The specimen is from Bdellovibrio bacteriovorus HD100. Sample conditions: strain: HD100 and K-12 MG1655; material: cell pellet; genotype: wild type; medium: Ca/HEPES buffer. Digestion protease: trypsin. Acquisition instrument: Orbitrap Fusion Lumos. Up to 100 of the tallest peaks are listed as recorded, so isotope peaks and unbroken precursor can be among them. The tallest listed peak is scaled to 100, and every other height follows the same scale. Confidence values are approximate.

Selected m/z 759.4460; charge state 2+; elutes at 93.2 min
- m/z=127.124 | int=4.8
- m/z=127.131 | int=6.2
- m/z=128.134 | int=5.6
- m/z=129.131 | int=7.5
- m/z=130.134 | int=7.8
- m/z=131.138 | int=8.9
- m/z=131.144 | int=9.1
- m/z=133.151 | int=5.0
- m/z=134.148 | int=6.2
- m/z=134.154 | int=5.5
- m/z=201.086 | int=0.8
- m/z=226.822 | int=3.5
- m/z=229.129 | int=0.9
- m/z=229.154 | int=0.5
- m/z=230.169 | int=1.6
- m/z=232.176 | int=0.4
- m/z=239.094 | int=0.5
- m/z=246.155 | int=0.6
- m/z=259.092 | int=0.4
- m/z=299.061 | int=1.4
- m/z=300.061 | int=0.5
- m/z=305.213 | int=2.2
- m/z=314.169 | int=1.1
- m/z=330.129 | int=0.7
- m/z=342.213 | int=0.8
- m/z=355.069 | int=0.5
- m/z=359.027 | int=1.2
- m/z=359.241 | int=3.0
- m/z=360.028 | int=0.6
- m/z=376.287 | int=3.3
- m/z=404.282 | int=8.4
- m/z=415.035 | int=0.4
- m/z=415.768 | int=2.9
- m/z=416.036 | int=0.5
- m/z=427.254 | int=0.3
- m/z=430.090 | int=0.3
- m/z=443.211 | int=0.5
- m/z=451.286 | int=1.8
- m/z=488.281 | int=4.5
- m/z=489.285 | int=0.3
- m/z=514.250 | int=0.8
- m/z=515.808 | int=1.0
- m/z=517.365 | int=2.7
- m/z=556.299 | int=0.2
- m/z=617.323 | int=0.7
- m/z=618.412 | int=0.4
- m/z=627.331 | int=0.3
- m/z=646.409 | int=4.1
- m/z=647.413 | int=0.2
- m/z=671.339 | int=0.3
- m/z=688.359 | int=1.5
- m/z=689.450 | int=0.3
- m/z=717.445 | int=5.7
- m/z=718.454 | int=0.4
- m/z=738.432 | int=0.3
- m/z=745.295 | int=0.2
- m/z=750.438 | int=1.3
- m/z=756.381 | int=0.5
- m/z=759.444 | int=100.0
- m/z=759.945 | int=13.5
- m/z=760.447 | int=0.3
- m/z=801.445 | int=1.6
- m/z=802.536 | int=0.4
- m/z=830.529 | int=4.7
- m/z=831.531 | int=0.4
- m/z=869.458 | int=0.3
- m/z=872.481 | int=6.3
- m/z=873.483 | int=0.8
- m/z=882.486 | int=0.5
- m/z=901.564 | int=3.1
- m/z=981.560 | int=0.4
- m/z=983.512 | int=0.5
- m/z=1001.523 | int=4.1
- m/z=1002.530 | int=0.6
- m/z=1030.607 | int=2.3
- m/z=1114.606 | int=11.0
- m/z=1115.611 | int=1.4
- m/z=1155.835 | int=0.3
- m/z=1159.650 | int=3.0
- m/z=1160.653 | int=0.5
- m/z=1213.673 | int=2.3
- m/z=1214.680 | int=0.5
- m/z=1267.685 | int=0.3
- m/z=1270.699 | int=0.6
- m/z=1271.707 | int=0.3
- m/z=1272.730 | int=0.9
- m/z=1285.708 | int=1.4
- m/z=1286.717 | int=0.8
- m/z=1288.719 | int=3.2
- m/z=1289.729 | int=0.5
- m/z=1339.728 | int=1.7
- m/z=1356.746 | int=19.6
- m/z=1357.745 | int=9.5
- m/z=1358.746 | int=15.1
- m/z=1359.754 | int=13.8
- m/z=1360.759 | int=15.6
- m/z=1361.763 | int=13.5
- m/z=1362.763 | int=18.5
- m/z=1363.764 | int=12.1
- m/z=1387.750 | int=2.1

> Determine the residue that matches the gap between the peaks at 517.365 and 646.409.
The two peaks differ by 129.044; this matches glutamate (E), residue mass 129.043.

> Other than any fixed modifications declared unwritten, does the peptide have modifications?
Yes. What should be reported: a TMTpro tag on the N-terminus.

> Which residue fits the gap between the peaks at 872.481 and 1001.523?
A gap of 129.042 fits glutamate (E), residue mass 129.043.

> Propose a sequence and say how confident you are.
[TMTpro]-VLEALAEELAR (99%)

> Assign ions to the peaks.
precursor^2 = 759.444, precursor^2 M+1 = 759.945, y10 = 1114.606, reporter = 131.144, reporter = 131.138, b1 = 404.282, reporter = 130.134, reporter = 129.131, y8 = 872.481, reporter = 134.148, reporter = 127.131, b4 = 717.445, reporter = 128.134, reporter = 134.154, reporter = 133.151, reporter = 127.124, b5 = 830.529, y4 = 488.281, b3 = 646.409, y9 = 1001.523, a1 = 376.287, b6 = 901.564, y3 = 359.241, b8 = 1159.650, b2 = 517.365, b7 = 1030.607, intact tag = 305.213, y7 = 801.445, y6 = 688.359, y10 M+1 = 1115.611, precursor-H2O^2 = 750.438, LEA internal = 314.169, b9 = 1272.730, y2-NH3 = 229.129, y3-NH3 = 342.213, EA internal = 201.086, y8 M+1 = 873.483, AEE internal = 330.129, y5 = 617.323, y9 M+1 = 1002.530, y2 = 246.155, LAEE internal = 443.211, b8 M+1 = 1160.653, y9-H2O = 983.512, EE internal = 259.092, a3 = 618.412, b5 M+1 = 831.531, b4 M+1 = 718.454, a5 = 802.536, precursor^2 M+2 = 760.447, LEAL internal = 427.254, y4 M+1 = 489.285, y6-NH3 = 671.339, a4 = 689.450, b3 M+1 = 647.413

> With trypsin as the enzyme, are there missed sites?
The peptide contains none.